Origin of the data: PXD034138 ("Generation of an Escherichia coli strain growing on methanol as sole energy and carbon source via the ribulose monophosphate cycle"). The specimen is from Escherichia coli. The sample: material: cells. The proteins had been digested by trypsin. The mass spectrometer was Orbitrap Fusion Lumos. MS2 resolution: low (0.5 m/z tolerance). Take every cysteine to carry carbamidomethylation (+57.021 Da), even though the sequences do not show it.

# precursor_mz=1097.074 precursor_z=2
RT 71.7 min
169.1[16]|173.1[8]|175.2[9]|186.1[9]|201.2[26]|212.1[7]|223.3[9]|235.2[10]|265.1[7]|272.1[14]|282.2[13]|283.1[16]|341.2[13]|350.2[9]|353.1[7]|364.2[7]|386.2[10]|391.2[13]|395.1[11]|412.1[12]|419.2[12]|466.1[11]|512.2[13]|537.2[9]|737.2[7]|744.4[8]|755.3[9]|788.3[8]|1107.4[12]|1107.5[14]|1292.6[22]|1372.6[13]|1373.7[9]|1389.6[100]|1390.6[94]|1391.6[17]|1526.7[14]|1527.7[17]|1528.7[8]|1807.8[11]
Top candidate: AEANPALHPGQSAAIYLKGER
ID confidence: fairly high
PTMs: none
Explained intensity: 57%
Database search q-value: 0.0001
Taxon: Escherichia coli
Neutral mass: 2192.133 Da
Interpreted peaks: 173.1 [a2] | 175.2 [y1] | 201.2 [b2] | 272.1 [b3] | 386.2 [b4] | 466.1 [b5-NH3] | 537.2 [b6-NH3] | 1107.5 [y10] | 1292.6 [y12] | 1372.6 [y13-NH3] | 1373.7 [y13-NH3 iso1] | 1389.6 [y13] | 1390.6 [y13 iso1] | 1526.7 [y14] | 1807.8 [y17]